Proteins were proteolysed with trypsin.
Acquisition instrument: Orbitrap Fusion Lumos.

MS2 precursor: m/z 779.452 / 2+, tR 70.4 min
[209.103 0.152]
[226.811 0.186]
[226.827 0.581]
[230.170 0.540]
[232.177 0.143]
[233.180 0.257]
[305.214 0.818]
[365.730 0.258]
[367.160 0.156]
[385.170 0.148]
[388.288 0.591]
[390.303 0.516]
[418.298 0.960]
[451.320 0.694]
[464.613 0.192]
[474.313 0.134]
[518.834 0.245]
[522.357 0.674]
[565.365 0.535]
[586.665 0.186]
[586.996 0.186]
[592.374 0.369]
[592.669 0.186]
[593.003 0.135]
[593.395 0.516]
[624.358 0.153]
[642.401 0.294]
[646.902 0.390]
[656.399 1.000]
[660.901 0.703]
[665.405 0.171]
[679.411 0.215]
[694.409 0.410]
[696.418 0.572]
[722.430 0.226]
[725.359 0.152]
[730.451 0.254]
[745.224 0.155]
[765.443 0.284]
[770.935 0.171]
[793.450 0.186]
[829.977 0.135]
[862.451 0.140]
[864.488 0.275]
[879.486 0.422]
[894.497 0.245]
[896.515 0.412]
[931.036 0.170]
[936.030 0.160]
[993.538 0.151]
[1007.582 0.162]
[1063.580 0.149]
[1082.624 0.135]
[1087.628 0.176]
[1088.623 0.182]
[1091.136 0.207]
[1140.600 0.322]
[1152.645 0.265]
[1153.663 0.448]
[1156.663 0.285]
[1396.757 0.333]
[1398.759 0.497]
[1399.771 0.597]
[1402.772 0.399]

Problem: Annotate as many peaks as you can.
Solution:
- whole tag, 305.214
- a1, 390.303
- b1, 418.298
- b2, 565.365
- b6^2, 656.399
- y3, 679.411
- b3, 694.409
- b7-NH3^2, 696.418
- b4, 765.443
- precursor-NH3^2, 770.935
- y4, 793.450
- b5-NH3, 862.451
- y5, 864.488
- b5, 879.486
- y6, 993.538
- y7, 1140.600

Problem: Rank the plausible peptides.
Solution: {"(+304.21)-IFEANK(+304.21)PM": 0.99}